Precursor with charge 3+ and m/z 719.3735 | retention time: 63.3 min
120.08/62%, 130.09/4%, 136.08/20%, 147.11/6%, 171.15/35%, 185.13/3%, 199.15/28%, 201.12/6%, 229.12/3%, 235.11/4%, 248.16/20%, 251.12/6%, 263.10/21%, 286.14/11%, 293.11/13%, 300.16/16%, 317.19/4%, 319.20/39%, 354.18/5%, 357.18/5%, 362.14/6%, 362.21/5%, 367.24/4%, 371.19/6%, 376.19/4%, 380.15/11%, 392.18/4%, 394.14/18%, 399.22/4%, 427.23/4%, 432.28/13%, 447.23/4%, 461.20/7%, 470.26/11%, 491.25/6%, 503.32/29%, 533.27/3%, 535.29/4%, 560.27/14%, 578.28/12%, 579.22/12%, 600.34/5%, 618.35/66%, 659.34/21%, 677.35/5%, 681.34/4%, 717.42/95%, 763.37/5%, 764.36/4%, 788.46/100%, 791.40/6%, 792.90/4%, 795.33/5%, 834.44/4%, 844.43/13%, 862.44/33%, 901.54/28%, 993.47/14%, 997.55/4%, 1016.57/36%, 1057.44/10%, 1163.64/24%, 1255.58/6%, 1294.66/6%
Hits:
* VVYESVGGAMFDLAVDALATK	near certain
PTMs: none | Chemical formula: C97H154N22O31S | Theoretical neutral mass: 2155.0871 Da | Precursor error: +5.4 ppm | Intensity explained: 90% | Protein: Prostaglandin reductase 3 (PTGR3, Q8N4Q0) | Protein's organism: Homo sapiens | Measured neutral mass: 2155.099 Da | Order not fixed by the main ion series: none
Peak annotations: imm. F = 120.08, y(1)-NH3 = 130.09, imm. Y = 136.08, y(1) = 147.11, a(2) = 171.15, int. LA = 185.13, b(2) = 199.15, int. DL-CO = 201.12, int. DL = 229.12, int. FD-CO = 235.11, y(2) = 248.16, int. FD = 263.10, int. AVD = 286.14, int. YE = 293.11, int. DLA = 300.16, y(3) = 319.20, int. AVDA = 357.18, int. YES-H2O = 362.14, b(3) = 362.21, int. DALA = 371.19, int. FDL = 376.19, int. YES = 380.15, int. VYE = 392.18, int. MFD = 394.14, int. DLAV = 399.22, y(4) = 432.28, int. FDLA = 447.23, b(4) = 491.25, y(5) = 503.32, b(5)-H2O = 560.27, b(5) = 578.28, y(6)-H2O = 600.34, y(6) = 618.35, b(6)-H2O = 659.34, b(6) = 677.35, y(7) = 717.42, y(8) = 788.46, b(8) = 791.40, a(9) = 834.44, b(9)-H2O = 844.43, b(9) = 862.44, y(9) = 901.54, b(10) = 993.47, y(10) = 1016.57, y(11) = 1163.64, b(12) = 1255.58, y(12) = 1294.66

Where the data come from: Organism of origin: Homo sapiens. The spectra were recorded with HCD fragmentation.